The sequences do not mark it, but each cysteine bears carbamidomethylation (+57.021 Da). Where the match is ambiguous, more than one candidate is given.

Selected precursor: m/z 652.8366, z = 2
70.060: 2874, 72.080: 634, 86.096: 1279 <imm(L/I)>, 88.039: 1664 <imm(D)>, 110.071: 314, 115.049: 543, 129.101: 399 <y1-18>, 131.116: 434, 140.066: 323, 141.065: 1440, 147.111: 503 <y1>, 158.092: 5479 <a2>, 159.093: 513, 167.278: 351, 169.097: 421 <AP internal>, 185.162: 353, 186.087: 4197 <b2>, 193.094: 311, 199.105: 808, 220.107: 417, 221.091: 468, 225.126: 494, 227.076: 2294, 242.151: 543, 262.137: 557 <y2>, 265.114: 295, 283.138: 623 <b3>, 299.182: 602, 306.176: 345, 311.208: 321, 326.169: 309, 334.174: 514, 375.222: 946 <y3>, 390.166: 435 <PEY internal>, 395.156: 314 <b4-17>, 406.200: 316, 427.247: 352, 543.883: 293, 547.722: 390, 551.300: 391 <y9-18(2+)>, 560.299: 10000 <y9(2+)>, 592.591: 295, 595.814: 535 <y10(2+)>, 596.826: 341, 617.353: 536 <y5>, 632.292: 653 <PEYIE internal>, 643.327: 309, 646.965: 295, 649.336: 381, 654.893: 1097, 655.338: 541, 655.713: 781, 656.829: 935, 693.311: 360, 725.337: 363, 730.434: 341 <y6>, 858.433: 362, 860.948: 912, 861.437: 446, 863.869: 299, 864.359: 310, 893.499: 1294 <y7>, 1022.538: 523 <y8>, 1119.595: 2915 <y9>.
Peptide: NAPEYIEIIDK, 0.99
Modifications: none
Mass error: -5.6 ppm
Bonds covered: 9 of 10
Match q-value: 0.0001
Neutral mass: 1303.659 Da
Order not shown by the fragments: E7-I8

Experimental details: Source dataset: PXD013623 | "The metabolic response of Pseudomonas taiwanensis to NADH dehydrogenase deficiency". Material from Pseudomonas taiwanensis was analysed. Cells sampled at OD600 0.5, 2.5 and after glucose depletion; proteins extracted from biomass and prepared for shotgun proteomics by a published protocol; LC-MS on an Agilent 6550 iFunnel Q-TOF. Experimental condition: strain: VLB120; material: cells. The digesting enzyme was trypsin. Instrument: 6550 iFunnel Q-TOF LC/MS.